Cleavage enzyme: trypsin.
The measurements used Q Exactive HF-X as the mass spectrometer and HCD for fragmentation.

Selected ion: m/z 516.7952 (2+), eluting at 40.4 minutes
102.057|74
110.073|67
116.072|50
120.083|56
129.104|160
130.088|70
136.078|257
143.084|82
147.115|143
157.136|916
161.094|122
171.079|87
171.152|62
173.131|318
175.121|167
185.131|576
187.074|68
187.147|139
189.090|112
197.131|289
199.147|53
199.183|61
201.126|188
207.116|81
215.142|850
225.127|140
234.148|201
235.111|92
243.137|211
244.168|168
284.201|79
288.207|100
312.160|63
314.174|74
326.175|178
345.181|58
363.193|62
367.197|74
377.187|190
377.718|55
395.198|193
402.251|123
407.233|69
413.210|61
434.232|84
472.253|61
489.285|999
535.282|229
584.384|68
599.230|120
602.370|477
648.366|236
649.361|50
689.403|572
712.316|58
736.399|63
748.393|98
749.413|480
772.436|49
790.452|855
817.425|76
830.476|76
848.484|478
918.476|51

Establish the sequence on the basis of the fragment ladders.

Precursor: m/z 516.7952; charge: 2+; neutral mass: 1031.576 Da.

y ladder from the C-terminus, baseline water + proton = 19.018:
y1 175.121: +156.103 = R
y2 288.207: +113.086 = L/I
y3 402.251: +114.044 = N
y4 489.285: +87.034 = S
y5 602.370: +113.085 = L/I
y6 689.403: +87.033 = S
y7 790.452: +101.049 = T
Gap between the last y ion and the whole peptide (MH+): 242.13 = maybe E + L/I, or K + N; order not shown

That gives {242.13}TSLSNLR; these steps do not settle the rest. Leu and Ile weigh the same, so both are written L.

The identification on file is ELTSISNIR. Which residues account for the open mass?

EL weighs 242.127, for the gap of 242.13.
The peptide's calculated mass is 1031.561 Da.

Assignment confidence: 0.99
Ions assigned: 102.057 a(1), 175.121 y(1), 215.142 a(2), 225.127 b(2)-18, 243.137 b(2), 288.207 y(2), 326.175 b(3)-18, 402.251 y(3), 413.210 b(4)-18, 472.253 y(4)-17, 489.285 y(4), 602.370 y(5), 689.403 y(6), 772.436 y(7)-18, 790.452 y(7)
Probably mixed in: AIVTLTAESK [z=2] - 147.115 y(1), 185.131 b(2), 234.148 y(2), 284.201 b(3), 363.193 y(3), 434.232 y(4), 535.282 y(5), 648.366 y(6), 749.413 y(7), 848.484 y(8)